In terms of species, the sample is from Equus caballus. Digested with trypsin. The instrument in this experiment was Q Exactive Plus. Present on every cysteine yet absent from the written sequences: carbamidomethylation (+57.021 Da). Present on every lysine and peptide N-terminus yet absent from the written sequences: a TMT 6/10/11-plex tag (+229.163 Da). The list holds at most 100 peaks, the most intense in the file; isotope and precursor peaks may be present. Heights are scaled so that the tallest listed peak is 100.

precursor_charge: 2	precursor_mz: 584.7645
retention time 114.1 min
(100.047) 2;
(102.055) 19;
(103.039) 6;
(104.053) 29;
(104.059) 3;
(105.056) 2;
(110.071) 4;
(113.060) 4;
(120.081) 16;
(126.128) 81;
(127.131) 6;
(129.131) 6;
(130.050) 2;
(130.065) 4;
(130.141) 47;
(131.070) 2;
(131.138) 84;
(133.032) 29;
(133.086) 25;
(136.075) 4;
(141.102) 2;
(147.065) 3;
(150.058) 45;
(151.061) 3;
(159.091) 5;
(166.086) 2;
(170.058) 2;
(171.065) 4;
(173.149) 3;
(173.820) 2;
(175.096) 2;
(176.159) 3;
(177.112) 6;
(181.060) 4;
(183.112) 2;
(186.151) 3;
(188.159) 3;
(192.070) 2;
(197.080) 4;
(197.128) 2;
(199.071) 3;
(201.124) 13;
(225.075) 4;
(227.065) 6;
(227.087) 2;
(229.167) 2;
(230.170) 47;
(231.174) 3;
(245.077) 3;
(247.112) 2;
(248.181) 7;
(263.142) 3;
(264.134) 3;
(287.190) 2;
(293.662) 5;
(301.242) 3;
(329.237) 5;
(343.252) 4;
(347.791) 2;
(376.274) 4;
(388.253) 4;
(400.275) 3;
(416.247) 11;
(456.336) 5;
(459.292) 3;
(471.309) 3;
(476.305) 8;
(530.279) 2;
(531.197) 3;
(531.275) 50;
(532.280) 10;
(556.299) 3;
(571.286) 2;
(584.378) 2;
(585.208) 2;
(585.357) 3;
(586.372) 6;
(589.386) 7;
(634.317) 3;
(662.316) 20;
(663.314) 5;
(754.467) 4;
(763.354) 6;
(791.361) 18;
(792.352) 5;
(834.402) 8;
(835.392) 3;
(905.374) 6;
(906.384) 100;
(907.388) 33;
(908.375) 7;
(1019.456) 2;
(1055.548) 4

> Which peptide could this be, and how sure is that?
WDMEDIM 0.98

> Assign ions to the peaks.
102.055 (imm(E)), 104.053 (imm(M)), 105.056 (imm(M) M+1), 126.128 (reporter), 127.131 (reporter), 129.131 (reporter), 130.141 (reporter), 131.138 (reporter), 150.058 (y(1)), 151.061 (y(1) M+1), 159.091 (imm(W)), 227.065 (int(ED-H2O)), 230.170 (whole tag), 231.174 (whole tag M+1), 245.077 (int(ED)), 263.142 (y(2)), 388.253 (a(1)), 416.247 (b(1)), 531.275 (b(2)), 532.280 (b(2) M+1), 634.317 (a(3)), 662.316 (b(3)), 663.314 (b(3) M+1), 791.361 (b(4)), 906.384 (b(5)), 907.388 (b(5) M+1)

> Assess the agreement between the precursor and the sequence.
The deviation from the calculated m/z of 584.7644 is +0.1 ppm.

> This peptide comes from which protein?
Deoxyribonuclease-1 (DNASE1, Q4AEE3), residues 180 to 186.

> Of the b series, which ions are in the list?
b1, b2, b3, b4 and b5.

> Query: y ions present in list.
y1 and y2.